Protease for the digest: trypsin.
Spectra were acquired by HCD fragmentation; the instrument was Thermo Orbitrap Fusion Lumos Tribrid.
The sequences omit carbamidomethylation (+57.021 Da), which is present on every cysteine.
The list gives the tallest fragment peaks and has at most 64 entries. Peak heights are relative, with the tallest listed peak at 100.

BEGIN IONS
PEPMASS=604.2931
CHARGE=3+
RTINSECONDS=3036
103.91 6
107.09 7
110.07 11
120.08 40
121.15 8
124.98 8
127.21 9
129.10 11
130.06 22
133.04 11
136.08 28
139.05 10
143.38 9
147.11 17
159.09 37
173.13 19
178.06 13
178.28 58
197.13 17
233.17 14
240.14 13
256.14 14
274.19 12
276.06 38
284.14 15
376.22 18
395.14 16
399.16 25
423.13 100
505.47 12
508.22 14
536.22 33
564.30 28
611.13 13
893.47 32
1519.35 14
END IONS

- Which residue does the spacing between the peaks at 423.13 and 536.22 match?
  Difference 113.09, in line with leucine or isoleucine (L/I) (residue mass 113.08).

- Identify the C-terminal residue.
  K, lysine.

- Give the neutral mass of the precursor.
  1809.857 Da. Working: subtract the proton mass 1.00728 from the m/z, then multiply by 3.

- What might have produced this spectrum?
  {"CDFIVPWDTLSTTQK": 0.99}

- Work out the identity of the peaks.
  {"F immonium": 120.08, "y(1)-H2O+": 129.10, "a(1)+": 133.04, "y(1)+": 147.11, "W immonium": 159.09, "VP internal": 197.13, "b(2)+": 276.06, "PW internal": 284.14, "y(3)+": 376.22, "a(3)+": 395.14, "PWD internal": 399.16, "b(3)+": 423.13, "a(4)+": 508.22, "b(4)+": 536.22, "y(5)+": 564.30, "y(8)+": 893.47}

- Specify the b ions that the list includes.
  b2, b3 and b4.